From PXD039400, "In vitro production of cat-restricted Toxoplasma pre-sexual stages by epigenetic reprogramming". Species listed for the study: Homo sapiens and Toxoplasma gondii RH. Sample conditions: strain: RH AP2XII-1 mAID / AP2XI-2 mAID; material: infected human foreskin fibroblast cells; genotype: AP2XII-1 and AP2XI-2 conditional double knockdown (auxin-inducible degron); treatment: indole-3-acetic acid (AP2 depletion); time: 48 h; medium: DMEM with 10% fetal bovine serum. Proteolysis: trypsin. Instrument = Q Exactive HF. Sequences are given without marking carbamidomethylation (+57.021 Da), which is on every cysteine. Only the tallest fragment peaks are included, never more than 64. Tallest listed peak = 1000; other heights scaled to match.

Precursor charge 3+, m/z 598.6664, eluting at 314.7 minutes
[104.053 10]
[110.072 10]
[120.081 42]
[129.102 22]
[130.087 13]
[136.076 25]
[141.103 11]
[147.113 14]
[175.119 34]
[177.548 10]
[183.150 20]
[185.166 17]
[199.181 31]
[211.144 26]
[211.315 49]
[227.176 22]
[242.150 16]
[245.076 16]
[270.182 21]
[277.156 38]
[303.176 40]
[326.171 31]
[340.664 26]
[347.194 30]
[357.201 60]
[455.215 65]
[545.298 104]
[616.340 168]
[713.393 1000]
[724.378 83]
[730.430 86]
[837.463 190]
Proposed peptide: VGILPLDELMPALEQR (fairly high)
Modified residues: none; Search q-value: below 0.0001; Protein: Lipase maturation factor 2 (BN1205_053120, B9QHF5); Residues whose order the peaks leave open: V1-I3, L4-E8, L9-M10, L13-E14
Peak identities:
[104.053 10] <imm M>
[110.072 10] <none>
[120.081 42] <none>
[129.102 22] <a2>
[130.087 13] <none>
[136.076 25] <none>
[141.103 11] <none>
[147.113 14] <none>
[175.119 34] <y1>
[177.548 10] <none>
[183.150 20] <internal LP-CO>
[185.166 17] <none>
[199.181 31] <internal IL-CO>
[211.144 26] <internal LP>
[211.315 49] <none>
[227.176 22] <internal IL>
[242.150 16] <none>
[245.076 16] <internal DE>
[270.182 21] <b3>
[277.156 38] <none>
[303.176 40] <y2>
[326.171 31] <internal PLD>
[340.664 26] <none>
[347.194 30] <none>
[357.201 60] <y6++>
[455.215 65] <internal PLDE>
[545.298 104] <y4>
[616.340 168] <y5>
[713.393 1000] <y6>
[724.378 83] <none>
[730.430 86] <none>
[837.463 190] <b8>